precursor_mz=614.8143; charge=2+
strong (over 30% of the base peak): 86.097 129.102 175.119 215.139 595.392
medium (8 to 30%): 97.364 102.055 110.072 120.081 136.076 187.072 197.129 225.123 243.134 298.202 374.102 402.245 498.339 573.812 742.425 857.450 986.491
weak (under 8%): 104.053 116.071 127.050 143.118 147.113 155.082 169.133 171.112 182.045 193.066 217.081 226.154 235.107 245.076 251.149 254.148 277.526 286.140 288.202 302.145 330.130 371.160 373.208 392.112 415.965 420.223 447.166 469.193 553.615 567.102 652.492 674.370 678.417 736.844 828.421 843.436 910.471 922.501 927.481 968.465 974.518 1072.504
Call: EIEDM(ox)PPILR
ID confidence: 99%
Calculated monoisotopic mass: 1227.6169 Da
Error: -2.3 ppm
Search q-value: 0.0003
Source protein: 3-mercaptopyruvate sulfurtransferase (Pden_0631, A1AZP9)
Order not fixed by the main ion series: E1-I2, P7-I8
Annotated peaks:
- 86.097: L/I immonium
- 102.055: a1
- 104.053: M immonium
- 175.119: y1
- 215.139: a2
- 217.081: internal ED-CO
- 225.123: b2-H2O
- 243.134: b2
- 245.076: internal ED
- 288.202: y2
- 298.202: y5²⁺
- 374.102: internal EDM(ox)-H2O
- 392.112: internal EDM(ox)
- 420.223: y7-H2O²⁺
- 469.193: b4-H2O
- 498.339: y4
- 595.392: y5
- 742.425: y6
- 857.450: y7
- 922.501: y8-CH4SO
- 986.491: y8

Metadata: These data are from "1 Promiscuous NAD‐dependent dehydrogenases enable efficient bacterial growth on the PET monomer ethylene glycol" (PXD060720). Sample from Paracoccus denitrificans SD1. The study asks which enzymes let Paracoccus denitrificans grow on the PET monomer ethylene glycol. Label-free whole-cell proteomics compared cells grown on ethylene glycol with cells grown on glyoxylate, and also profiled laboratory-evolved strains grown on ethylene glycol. Recorded for this sample: material: cells. The proteins had been digested by trypsin. MS instrument: Orbitrap Exploris 480 | fragmentation: HCD.